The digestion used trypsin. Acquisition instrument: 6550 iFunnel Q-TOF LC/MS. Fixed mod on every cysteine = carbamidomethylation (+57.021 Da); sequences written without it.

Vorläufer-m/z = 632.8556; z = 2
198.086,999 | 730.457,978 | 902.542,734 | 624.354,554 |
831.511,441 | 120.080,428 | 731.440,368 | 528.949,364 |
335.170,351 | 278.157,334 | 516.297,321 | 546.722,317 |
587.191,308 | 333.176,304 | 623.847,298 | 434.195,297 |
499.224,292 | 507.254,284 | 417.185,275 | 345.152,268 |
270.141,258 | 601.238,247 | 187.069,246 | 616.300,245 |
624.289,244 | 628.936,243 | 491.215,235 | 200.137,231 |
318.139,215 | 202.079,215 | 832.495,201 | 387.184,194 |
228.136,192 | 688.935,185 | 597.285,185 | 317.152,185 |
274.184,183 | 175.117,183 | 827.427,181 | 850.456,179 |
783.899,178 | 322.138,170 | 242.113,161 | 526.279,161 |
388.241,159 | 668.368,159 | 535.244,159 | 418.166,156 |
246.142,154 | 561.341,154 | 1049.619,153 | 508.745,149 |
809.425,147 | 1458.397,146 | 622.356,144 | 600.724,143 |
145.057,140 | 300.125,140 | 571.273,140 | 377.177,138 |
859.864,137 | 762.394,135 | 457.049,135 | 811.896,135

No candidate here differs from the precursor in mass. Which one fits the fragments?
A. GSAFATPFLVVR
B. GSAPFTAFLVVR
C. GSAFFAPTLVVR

GSAFATPFLVVR, choice A. The number of matched b and y ions is 8 for A, 3 for B and 4 for C.

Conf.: 0.99
Matched peaks:
mz,ion
175.117,y1
274.184,y2
730.457,y6
831.511,y7
902.542,y8
1049.619,y9
145.057,b2
434.195,b5
535.244,b6
516.297,y9-H2O^2
198.086,b3-H2O
345.152,b4-H2O
507.254,a6
623.847,prec-H2O^2
624.354,prec-NH3^2
270.141,int. ATP
377.177,int. SAFA
120.080,imm(F)